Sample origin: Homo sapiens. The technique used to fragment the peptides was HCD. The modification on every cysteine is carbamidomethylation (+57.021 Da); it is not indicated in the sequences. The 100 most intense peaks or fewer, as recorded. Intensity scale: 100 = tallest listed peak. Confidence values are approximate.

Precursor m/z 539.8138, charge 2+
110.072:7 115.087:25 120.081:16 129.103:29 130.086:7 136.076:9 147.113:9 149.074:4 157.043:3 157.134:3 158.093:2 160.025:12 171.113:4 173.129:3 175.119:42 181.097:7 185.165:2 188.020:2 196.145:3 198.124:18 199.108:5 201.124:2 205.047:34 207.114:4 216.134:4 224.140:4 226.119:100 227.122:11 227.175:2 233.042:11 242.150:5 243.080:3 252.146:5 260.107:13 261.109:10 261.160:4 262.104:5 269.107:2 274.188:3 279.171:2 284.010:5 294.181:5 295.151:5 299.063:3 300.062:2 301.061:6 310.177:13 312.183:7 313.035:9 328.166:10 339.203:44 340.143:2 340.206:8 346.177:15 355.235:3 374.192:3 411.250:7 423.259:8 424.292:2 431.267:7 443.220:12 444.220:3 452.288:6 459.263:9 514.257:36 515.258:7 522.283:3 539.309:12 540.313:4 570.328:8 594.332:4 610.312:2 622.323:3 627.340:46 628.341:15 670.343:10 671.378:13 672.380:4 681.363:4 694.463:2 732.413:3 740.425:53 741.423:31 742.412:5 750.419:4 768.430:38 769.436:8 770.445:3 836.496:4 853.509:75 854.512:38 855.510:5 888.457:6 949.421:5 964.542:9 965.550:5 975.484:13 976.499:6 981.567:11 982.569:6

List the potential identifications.
PQLLLAMHR - 99%

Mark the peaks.
175.119 -> y1 +R; 443.220 -> y3 +MH; 514.257 -> y4 +A; 627.340 -> y5 +L; 740.425 -> y6 +L; 853.509 -> y7 +L; 981.567 -> y8 +Q; 226.119 -> b2 +PQ; 339.203 -> b3 +L; 452.288 -> b4 +L; 158.093 -> y1-NH3; 295.151 -> y2-NH3; 610.312 -> y5-NH3; 964.542 -> y8-NH3; 750.419 -> b7-NH3; 198.124 -> a2; 424.292 -> a4; 227.175 -> int. LL; 242.150 -> int. QL; 269.107 -> int. MH; 340.143 -> int. AMH; 355.235 -> int. QLL; 110.072 -> imm(H); 227.122 -> b2 isotope; 340.206 -> b3 isotope; 444.220 -> y3 isotope; 515.258 -> y4 isotope; 628.341 -> y5 isotope; 741.423 -> y6 isotope; 854.512 -> y7 isotope; 855.510 -> y7 2nd isotope; 965.550 -> y8-NH3 isotope; 982.569 -> y8 isotope

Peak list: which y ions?
y1, y3, y4, y5, y6, y7 and y8.

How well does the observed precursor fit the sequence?
Computed m/z 539.8131, giving +1.2 ppm error.

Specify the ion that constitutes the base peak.
That peak, m/z 226.119, is b2: the first 2 residues (PQ), charge 1+.

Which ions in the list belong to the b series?
b2, b3 and b4.